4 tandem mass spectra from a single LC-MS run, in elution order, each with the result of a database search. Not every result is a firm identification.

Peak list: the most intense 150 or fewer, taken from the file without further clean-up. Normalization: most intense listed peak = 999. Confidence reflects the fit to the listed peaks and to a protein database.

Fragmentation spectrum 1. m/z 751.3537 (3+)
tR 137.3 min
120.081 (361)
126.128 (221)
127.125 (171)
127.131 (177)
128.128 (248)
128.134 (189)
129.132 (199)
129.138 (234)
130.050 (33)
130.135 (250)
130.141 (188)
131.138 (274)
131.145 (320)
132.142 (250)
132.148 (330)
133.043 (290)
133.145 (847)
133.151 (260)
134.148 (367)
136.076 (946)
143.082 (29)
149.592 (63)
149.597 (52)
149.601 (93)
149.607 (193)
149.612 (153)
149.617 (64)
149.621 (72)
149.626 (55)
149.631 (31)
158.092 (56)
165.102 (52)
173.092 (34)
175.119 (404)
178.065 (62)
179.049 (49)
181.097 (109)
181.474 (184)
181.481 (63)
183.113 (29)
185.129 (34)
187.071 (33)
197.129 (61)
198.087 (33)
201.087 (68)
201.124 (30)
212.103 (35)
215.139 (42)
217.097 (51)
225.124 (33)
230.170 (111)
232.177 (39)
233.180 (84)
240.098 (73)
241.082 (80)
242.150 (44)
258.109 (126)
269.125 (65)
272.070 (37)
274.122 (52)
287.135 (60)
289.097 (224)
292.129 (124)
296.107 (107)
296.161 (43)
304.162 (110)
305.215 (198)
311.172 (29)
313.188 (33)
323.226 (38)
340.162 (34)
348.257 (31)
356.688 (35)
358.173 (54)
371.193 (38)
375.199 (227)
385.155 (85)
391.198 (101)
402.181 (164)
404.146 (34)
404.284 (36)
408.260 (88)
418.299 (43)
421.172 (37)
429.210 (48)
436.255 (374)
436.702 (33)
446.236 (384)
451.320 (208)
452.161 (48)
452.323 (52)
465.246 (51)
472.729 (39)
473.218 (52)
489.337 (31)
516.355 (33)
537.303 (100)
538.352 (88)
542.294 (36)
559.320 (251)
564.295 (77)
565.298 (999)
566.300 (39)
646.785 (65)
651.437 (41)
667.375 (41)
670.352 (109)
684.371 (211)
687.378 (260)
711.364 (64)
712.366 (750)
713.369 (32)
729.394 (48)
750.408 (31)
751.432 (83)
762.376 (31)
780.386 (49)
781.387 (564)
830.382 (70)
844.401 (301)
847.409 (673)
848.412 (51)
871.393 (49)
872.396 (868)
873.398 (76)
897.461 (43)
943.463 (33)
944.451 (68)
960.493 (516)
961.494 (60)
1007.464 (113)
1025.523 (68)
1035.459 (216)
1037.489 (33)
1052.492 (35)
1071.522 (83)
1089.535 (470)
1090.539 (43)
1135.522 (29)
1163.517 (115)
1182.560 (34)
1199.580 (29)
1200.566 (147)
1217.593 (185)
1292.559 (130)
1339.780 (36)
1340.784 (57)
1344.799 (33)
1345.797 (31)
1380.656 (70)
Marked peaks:
  175.119 y1 +R
  304.162 y2 +E
  375.199 y3 +A
  446.236 y4 +A
  559.320 y5 +L
  687.378 y6 +Q
  847.409 y7 +C[Carbamidomethyl]
  960.493 y8 +L
  1089.535 y9 +E
  1217.593 y10 +Q
  1380.656 y11 +Y
  436.255 b1 +[TMTpro]-M
  565.298 b2 +E
  712.366 b3 +F
  872.396 b4 +C[Carbamidomethyl]
  1035.459 b5 +Y
  1163.517 b6 +Q
  1292.559 b7 +E
  158.092 y1-NH3
  287.135 y2-NH3
  358.173 y3-NH3
  429.210 y4-NH3
  542.294 y5-NH3
  670.352 y6-NH3
  830.382 y7-NH3
  943.463 y8-NH3
  1071.522 y9-H2O
  1199.580 y10-H2O
  1200.566 y10-NH3
  408.260 a1
  537.303 a2
  684.371 a3
  844.401 a4
  1007.464 a5
  1135.522 a6
  143.082 int. AA
  173.092 int. AE-CO
  185.129 int. LA
  201.087 int. AE
  240.098 int. QE-H2O
  242.150 int. QL
  258.109 int. QE
  274.122 int. LC[Carbamidomethyl]
  289.097 int. C[Carbamidomethyl]Q
  292.129 int. YQ
  313.188 int. QLA
  371.193 int. QEL
  402.181 int. LC[Carbamidomethyl]Q
  421.172 int. YQE
  452.161 int. C[Carbamidomethyl]YQ
  473.218 int. C[Carbamidomethyl]QLA
  120.081 imm(F)
  133.043 imm(C(cam))
  136.076 imm(Y)
  305.215 whole tag
  126.128 tag reporter
  127.125 tag reporter
  127.131 tag reporter
  128.128 tag reporter
  128.134 tag reporter
  129.132 tag reporter
  129.138 tag reporter
  130.135 tag reporter
  130.141 tag reporter
  131.138 tag reporter
  131.145 tag reporter
  132.142 tag reporter
  132.148 tag reporter
  133.145 tag reporter
  133.151 tag reporter
  134.148 tag reporter
  566.300 b2 13C
  713.369 b3 13C
  848.412 y7 13C
  873.398 b4 13C
  961.494 y8 13C
  1090.539 y9 13C
ID: [TMTpro]-MEFC[Carbamidomethyl]YQELC[Carbamidomethyl]QLAAER
Match confidence: confident
Modified residues: a TMTpro tag on the N-terminus, carbamidomethylation on C4 and carbamidomethylation on C9
Monoisotopic mass: 2251.0396 Da
Precursor neutral mass: 2251.039 Da

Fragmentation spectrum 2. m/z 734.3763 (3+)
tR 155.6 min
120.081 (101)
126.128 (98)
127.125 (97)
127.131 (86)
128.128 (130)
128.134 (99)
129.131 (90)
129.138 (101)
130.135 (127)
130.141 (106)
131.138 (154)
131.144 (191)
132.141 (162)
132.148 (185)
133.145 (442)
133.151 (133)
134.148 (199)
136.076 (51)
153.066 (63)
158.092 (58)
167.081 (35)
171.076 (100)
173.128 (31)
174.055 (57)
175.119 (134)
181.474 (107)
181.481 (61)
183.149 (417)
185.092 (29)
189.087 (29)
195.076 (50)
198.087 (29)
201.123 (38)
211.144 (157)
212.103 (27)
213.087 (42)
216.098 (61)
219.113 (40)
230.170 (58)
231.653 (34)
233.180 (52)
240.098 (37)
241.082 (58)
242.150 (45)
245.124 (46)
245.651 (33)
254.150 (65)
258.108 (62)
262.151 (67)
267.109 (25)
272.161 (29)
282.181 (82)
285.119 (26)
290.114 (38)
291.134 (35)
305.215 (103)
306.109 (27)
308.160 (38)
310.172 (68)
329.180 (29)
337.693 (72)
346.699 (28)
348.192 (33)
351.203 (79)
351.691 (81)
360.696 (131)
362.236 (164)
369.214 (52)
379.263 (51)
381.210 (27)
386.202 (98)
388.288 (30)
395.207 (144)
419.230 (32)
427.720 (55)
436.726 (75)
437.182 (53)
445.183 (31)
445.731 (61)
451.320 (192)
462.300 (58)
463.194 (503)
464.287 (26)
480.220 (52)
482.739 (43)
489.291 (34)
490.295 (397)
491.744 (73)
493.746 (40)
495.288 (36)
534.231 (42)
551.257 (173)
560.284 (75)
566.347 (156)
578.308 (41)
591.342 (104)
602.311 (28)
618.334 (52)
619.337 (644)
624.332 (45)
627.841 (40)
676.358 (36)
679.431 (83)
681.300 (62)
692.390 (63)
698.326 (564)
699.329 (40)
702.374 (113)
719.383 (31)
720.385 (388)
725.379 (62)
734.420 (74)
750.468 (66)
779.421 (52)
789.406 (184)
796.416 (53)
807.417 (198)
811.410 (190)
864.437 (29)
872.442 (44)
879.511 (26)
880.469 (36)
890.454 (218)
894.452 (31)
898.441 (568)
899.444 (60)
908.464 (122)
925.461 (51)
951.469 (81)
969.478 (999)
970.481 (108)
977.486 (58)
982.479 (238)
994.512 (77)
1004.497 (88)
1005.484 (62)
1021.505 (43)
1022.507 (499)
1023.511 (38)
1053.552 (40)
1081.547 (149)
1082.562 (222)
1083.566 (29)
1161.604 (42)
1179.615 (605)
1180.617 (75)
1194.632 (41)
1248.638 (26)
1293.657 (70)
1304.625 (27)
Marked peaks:
  175.119 y1 +R
  262.151 y2 +S
  480.220 y3 +W[Dioxidation]
  551.257 y4 +A
  698.326 y5 +F
  811.410 y6 +I
  898.441 y7 +S
  969.478 y8 +A
  1082.562 y9 +I
  1179.615 y10 +P
  1293.657 y11 +N
  362.236 b1 +[TMTpro]-G
  490.295 b2 +Q
  619.337 b3 +E
  720.385 b4 +T
  807.417 b5 +S
  908.464 b6 +T
  1022.507 b7 +N
  158.092 y1-NH3
  245.124 y2-NH3
  463.194 y3-NH3
  534.231 y4-NH3
  681.300 y5-NH3
  951.469 y8-H2O
  1161.604 y10-H2O
  602.311 b3-NH3
  702.374 b4-H2O
  789.406 b5-H2O
  890.454 b6-H2O
  1004.497 b7-H2O
  1005.484 b7-NH3
  462.300 a2
  591.342 a3
  692.390 a4
  779.421 a5
  880.469 a6
  994.512 a7
  171.076 int. TS-H2O
  173.128 int. SI-CO
  183.149 int. PI-CO
  189.087 int. TS
  198.087 int. TN-H2O
  201.123 int. SI
  211.144 int. PI
  212.103 int. NP
  216.098 int. TN
  219.113 int. FA
  240.098 int. QE-H2O
  254.150 int. IAS-H2O
  258.108 int. QE
  272.161 int. IAS
  282.181 int. PIA
  290.114 int. AW[Dioxidation]
  306.109 int. W[Dioxidation]S
  348.192 int. SIF
  369.214 int. PIAS
  419.230 int. ASIF
  437.182 int. FAW[Dioxidation]
  120.081 imm(F)
  305.215 whole tag
  126.128 tag reporter
  127.125 tag reporter
  127.131 tag reporter
  128.128 tag reporter
  128.134 tag reporter
  129.131 tag reporter
  129.138 tag reporter
  130.135 tag reporter
  130.141 tag reporter
  131.138 tag reporter
  131.144 tag reporter
  132.141 tag reporter
  132.148 tag reporter
  133.145 tag reporter
  133.151 tag reporter
  134.148 tag reporter
  699.329 y5 13C
  899.444 y7 13C
  970.481 y8 13C
  1023.511 b7 13C
  1083.566 y9 13C
  1180.617 y10 13C
ID: [TMTpro]-GQETSTNPIASIFAW[Dioxidation]SR
Match confidence: probable
Modified residues: a TMTpro tag on the N-terminus and dioxidation on W15
Monoisotopic mass: 2200.1085 Da
Taxon: Mus musculus
Precursor neutral mass: 2200.107 Da

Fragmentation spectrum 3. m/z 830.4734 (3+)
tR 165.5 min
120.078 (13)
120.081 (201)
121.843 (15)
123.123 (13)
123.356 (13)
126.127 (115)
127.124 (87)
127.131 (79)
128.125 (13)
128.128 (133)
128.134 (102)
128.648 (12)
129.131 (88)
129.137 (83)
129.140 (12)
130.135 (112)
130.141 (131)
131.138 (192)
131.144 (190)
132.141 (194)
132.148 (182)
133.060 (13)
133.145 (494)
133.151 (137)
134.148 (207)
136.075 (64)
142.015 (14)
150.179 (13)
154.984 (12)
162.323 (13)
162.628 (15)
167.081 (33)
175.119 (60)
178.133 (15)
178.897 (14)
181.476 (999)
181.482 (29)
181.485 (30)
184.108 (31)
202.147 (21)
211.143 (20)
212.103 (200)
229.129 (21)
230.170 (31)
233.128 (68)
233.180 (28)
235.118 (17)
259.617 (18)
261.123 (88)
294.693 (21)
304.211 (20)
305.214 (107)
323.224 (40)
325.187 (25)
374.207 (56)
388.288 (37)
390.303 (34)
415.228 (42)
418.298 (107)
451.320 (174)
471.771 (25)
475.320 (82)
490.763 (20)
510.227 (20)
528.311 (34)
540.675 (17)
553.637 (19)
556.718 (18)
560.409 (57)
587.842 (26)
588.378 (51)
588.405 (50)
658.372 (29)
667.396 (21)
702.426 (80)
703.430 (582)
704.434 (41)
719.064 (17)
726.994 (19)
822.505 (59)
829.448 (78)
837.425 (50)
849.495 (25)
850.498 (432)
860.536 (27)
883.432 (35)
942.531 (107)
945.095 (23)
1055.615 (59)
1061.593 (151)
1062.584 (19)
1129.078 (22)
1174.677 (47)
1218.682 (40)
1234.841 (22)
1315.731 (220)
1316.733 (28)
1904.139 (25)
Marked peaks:
  451.320 y1 +K[TMTpro]
  588.378 y2 +H
  294.693 y2^2+
  415.228 y5^2+ +DGS[Dehydrated]
  942.531 y6 +I
  471.771 y6^2+
  1055.615 y7 +L
  528.311 y7^2+
  1218.682 y8 +Y
  1315.731 y9 +P
  658.372 y9^2+
  418.298 b1 +[TMTpro]-L
  475.320 b2 +G
  588.405 b3 +L
  703.430 b4 +D
  850.498 b5 +F
  1061.593 b7 +PN
  1174.677 b8 +L
  390.303 a1
  560.409 a3
  822.505 a5
  184.108 int. PN-CO
  211.143 int. LP
  212.103 int. PN
  233.128 int. PY-CO
  261.123 int. PY
  325.187 int. PNL
  374.207 int. LPY
  120.081 imm(F)
  136.075 imm(Y)
  305.214 whole tag
  126.127 tag reporter
  127.124 tag reporter
  127.131 tag reporter
  128.125 tag reporter
  128.128 tag reporter
  128.134 tag reporter
  129.131 tag reporter
  129.137 tag reporter
  129.140 tag reporter
  130.135 tag reporter
  130.141 tag reporter
  131.138 tag reporter
  131.144 tag reporter
  132.141 tag reporter
  132.148 tag reporter
  133.145 tag reporter
  133.151 tag reporter
  134.148 tag reporter
  704.434 b4 13C
  1316.733 y9 13C
ID: [TMTpro]-LGLDFPNLPYLIDGS[Dehydrated]HK[TMTpro]
Match confidence: possible
Close rivals: [TMTpro]-LGLDFPNLPYLID[Dehydrated]GSHK[TMTpro] [unlikely]
Too few site-determining ions to place the modification firmly.
Precursor neutral mass: 2488.398 Da

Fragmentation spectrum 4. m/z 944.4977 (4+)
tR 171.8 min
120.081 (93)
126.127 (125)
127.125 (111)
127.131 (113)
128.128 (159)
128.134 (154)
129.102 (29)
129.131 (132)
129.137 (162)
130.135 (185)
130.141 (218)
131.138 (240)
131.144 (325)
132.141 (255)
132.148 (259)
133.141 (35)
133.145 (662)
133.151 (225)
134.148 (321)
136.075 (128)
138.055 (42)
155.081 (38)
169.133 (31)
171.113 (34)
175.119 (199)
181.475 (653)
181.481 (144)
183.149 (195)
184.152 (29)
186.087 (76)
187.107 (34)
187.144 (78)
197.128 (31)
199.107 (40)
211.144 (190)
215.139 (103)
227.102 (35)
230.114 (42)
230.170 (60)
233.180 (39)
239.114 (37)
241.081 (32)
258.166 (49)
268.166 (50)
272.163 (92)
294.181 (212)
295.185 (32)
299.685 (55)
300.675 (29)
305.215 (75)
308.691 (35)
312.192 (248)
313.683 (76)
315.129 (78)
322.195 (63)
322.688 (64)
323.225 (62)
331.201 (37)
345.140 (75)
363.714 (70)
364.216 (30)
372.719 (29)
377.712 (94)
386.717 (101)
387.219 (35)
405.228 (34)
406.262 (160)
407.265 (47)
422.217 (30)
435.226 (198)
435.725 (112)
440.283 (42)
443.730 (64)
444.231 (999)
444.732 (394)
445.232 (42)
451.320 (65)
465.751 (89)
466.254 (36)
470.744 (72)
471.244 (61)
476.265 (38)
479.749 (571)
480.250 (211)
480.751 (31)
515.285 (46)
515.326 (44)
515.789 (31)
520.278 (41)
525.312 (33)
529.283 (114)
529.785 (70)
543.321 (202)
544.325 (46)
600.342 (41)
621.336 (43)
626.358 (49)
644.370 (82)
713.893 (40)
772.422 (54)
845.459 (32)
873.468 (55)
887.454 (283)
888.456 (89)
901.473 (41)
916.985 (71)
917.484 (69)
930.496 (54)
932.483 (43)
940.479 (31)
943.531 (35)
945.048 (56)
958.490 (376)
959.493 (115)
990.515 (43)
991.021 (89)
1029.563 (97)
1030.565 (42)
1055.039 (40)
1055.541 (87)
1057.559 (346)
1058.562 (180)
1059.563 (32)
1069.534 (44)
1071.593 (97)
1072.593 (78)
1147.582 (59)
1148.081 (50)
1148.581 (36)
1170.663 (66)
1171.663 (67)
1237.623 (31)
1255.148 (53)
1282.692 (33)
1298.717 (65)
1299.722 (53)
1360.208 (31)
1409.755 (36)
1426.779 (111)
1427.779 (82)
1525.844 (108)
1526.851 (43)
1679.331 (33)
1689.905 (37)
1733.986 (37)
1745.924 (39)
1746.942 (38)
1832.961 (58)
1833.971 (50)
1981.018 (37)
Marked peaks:
  175.119 y1 +R
  1071.593 y6
  1170.663 y7 +V
  1298.717 y8 +Q
  1426.779 y9 +Q
  713.893 y9^2+
  476.265 y9^3+
  1525.844 y10 +V
  1745.924 y12 +GY
  873.468 y12^2+
  1832.961 y13 +S
  916.985 y13^2+
  990.515 y14^2+ +F
  1055.039 y15^2+ +E
  1147.582 y17^2+ +GQ
  406.262 b1 +[TMTpro]-T
  543.321 b2 +H
  272.163 b2^2+
  644.370 b3 +T
  322.688 b3^2+
  772.422 b4 +Q
  386.717 b4^2+
  887.454 b5 +D
  444.231 b5^2+
  958.490 b6 +A
  479.749 b6^2+
  1057.559 b7 +V
  529.283 b7^2+
  1409.755 y9-NH3
  525.312 b2-H2O
  626.358 b3-H2O
  313.683 b3-H2O^2+
  377.712 b4-H2O^2+
  435.226 b5-H2O^2+
  940.479 b6-H2O
  470.744 b6-H2O^2+
  520.278 b7-H2O^2+
  515.326 a2
  930.496 a6
  1029.563 a7
  169.133 int. VP-CO
  171.113 int. AV
  183.149 int. PL-CO
  186.087 int. GQ
  187.144 int. LT-CO
  197.128 int. VP
  211.144 int. PL
  215.139 int. LT
  230.114 int. TQ
  239.114 int. HT
  268.166 int. AVP
  294.181 int. PLT-H2O
  312.192 int. PLT
  315.129 int. QDA
  345.140 int. TQD
  120.081 imm(F)
  136.075 imm(Y)
  305.215 whole tag
  126.127 tag reporter
  127.125 tag reporter
  127.131 tag reporter
  128.128 tag reporter
  128.134 tag reporter
  129.131 tag reporter
  129.137 tag reporter
  130.135 tag reporter
  130.141 tag reporter
  131.138 tag reporter
  131.144 tag reporter
  132.141 tag reporter
  132.148 tag reporter
  133.141 tag reporter
  133.145 tag reporter
  133.151 tag reporter
  134.148 tag reporter
  184.152 int. PL-CO 13C
  295.185 int. PLT-H2O 13C
  387.219 b4^2+ 13C
  407.265 b1 13C
  435.725 b5-H2O^2+ 13C
  444.732 b5^2+ 13C
  445.232 b5^2+ 13C2
  471.244 b6-H2O^2+ 13C
  480.250 b6^2+ 13C
  480.751 b6^2+ 13C2
  529.785 b7^2+ 13C
  544.325 b2 13C
  888.456 b5 13C
  917.484 y13^2+ 13C
  959.493 b6 13C
  991.021 y14^2+ 13C
  1030.565 a7 13C
  1055.541 y15^2+ 13C
  1058.562 b7 13C
  1059.563 b7 13C2
  1072.593 y6 13C
  1148.081 y17^2+ 13C
  1148.581 y17^2+ 13C2
  1171.663 y7 13C
  1299.722 y8 13C
  1427.779 y9 13C
  1526.851 y10 13C
  1746.942 y12 13C
  1833.971 y13 13C
ID: [TMTpro]-THTQDAVPLTLGQEFSGYVQQVK[TMTpro]YAM[Oxidation]T[Dehydrated]R
Match confidence: probable
Modified residues: a TMTpro tag on the N-terminus, a TMTpro tag on K23, oxidation on M26 and dehydration on T27
Monoisotopic mass: 3773.9696 Da
Taxon: Homo sapiens
Precursor neutral mass: 3773.962 Da

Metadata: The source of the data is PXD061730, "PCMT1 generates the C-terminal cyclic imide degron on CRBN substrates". The study's record names Homo sapiens and Mus musculus. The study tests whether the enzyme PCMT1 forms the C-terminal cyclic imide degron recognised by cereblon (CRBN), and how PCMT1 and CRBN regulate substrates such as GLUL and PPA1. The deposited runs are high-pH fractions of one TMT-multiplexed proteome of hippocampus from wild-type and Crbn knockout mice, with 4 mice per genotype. Conditions of this sample: run type: fraction series; material: hippocampus; tmt channels: wild type and Crbn knockout mice (4 each); fraction: 7. The digestion used trypsin. The instrument in this experiment was Orbitrap Eclipse; ions were fragmented by HCD.